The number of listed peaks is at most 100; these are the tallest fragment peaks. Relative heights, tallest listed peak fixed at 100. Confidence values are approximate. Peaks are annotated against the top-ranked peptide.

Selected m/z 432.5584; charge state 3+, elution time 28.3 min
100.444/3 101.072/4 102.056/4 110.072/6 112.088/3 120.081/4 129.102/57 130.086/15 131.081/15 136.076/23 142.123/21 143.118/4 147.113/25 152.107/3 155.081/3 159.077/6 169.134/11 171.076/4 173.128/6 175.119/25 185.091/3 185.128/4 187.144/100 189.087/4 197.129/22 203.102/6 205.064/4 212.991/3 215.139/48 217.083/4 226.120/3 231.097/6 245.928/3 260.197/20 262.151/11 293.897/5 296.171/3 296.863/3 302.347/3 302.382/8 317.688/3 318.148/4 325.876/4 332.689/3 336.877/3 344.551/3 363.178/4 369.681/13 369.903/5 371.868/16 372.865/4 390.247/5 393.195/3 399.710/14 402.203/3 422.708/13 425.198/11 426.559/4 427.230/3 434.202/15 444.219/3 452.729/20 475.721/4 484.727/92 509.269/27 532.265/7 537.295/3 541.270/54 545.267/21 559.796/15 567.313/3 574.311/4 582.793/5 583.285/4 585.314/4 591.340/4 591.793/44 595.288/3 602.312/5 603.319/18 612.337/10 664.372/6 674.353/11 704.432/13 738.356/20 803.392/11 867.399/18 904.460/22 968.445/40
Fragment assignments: 175.119 [y1 +R] | 262.151 [y2 +S] | 390.247 [y3 +K] | 738.356 [y6 +SNM(ox)] | 369.681 [y6(2+)] | 867.399 [y7 +E] | 434.202 [y7(2+)] | 968.445 [y8 +T] | 484.727 [y8(2+)] | 541.270 [y9(2+) +I] | 591.793 [y10(2+) +T] | 215.139 [b2 +IT] | 674.353 [y6-64] | 402.203 [y7-64(2+)] | 425.198 [y7-18(2+)] | 452.729 [y8-64(2+)] | 475.721 [y8-18(2+)] | 509.269 [y9-64(2+)] | 532.265 [y9-18(2+)] | 559.796 [y10-64(2+)] | 582.793 [y10-18(2+)] | 583.285 [y10-17(2+)] | 197.129 [b2-18] | 187.144 [a2] | 426.559 [precursor-18(3+)] | 189.087 [internal ES-28] | 203.102 [internal TE-28] | 217.083 [internal ES] | 231.097 [internal TE] | 102.056 [E immonium] | 112.088 [R-17 immonium]
First choice: ITITESNM(ox)KSR
ID confidence: 0.99
Modifications: oxidation on M8
Theoretical neutral mass: 1294.6551 Da
Error: -1.3 ppm
From protein: Wee1-like protein kinase (WEE1, P30291)
Position in protein: 284-294

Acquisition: The sample was sourced from Homo sapiens. Recorded for this sample: material: cultured breast cancer cells. Proteins were digested with trypsin. Which fragmentation method? HCD.